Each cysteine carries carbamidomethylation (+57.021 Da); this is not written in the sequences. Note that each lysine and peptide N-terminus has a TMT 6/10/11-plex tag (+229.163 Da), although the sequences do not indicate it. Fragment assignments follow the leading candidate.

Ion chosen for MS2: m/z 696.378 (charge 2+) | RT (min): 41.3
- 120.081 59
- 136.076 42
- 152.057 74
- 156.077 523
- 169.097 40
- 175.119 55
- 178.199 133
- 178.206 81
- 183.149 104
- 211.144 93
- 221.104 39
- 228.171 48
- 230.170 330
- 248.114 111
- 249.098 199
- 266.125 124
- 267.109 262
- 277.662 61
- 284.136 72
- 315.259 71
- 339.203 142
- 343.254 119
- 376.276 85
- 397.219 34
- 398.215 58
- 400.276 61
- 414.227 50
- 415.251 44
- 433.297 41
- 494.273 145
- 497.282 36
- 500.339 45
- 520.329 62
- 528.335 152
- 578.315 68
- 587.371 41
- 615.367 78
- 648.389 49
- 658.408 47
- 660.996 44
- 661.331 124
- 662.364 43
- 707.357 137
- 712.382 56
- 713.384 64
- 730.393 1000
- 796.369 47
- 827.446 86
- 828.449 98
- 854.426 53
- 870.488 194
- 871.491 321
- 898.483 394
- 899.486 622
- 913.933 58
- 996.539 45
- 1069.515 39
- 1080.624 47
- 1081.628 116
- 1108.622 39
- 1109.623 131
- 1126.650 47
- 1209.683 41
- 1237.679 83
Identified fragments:
156.077	y1
284.136	y2
397.219	y3
494.273	y4
662.364	y6
343.254	b1
400.276	b2
528.335	b3
615.367	b4
730.393	b5
827.446	b6
898.483	b7
1108.622	b9
266.125	y2-H2O
267.109	y2-NH3
712.382	b5-H2O
315.259	a1
500.339	a3
587.371	a4
870.488	a7
1080.624	a9
169.097	internal PA
183.149	internal PL-CO
211.144	internal PL
339.203	internal PLQ
230.170	intact tag
Peptide: LGQSDPAPLQH - very high
Bonds covered: 10 of 10; Neutral mass: 1390.741 Da; Specificity: one end was not made by the enzyme

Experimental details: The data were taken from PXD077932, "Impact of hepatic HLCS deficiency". Sample organism: Mus musculus. Experimental condition: run type: fraction series; material: liver; genotype: Hlcs floxed; time: 24 h fasted; tmt mix: eGFP-injected control and iCre-injected Hlcs liver knockout; fraction: 18. Protein digestion was performed with trypsin. MS/MS on Orbitrap Fusion Lumos, fragmentation by HCD.